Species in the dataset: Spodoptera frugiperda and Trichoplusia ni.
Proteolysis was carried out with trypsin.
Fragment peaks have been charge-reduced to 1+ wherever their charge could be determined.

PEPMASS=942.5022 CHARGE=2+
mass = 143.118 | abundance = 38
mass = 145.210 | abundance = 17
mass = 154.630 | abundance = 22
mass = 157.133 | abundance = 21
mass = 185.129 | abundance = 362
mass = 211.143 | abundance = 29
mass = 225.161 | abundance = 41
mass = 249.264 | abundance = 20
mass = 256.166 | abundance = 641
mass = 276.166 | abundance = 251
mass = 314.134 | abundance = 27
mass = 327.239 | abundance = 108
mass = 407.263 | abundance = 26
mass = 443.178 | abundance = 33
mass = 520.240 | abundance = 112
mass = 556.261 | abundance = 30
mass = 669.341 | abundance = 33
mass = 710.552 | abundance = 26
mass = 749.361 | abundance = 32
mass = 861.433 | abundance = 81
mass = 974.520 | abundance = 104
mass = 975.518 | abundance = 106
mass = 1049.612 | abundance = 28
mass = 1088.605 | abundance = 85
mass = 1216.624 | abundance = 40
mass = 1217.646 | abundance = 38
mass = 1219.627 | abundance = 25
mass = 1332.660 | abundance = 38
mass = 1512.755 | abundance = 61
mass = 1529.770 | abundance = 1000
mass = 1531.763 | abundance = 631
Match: LAAVPTDELLLLDEDTR
Estimated probability: 99%
Modifications: none
Precursor error: +0.6 ppm
Backbone bonds with an ion: 7 of 16
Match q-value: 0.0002
Protein match: Protein hu-li tai shao isoform X1 (LOC113496708, A0A7E5VTZ6)
Location: 304-320
Measured neutral mass: 1882.990 Da
Order taken from the database: L1-A2, P5-L9, L11-D13, E14-D15, T16-R17
Fragment assignments:
- 157.133: a2
- 185.129: b2
- 256.166: b3
- 276.166: y2
- 314.134: internal PTD
- 443.178: internal PTDE
- 520.240: y4
- 556.261: internal PTDEL
- 861.433: y7
- 974.520: y8
- 975.518: y8 M+1
- 1512.755: y13-NH3
- 1529.770: y13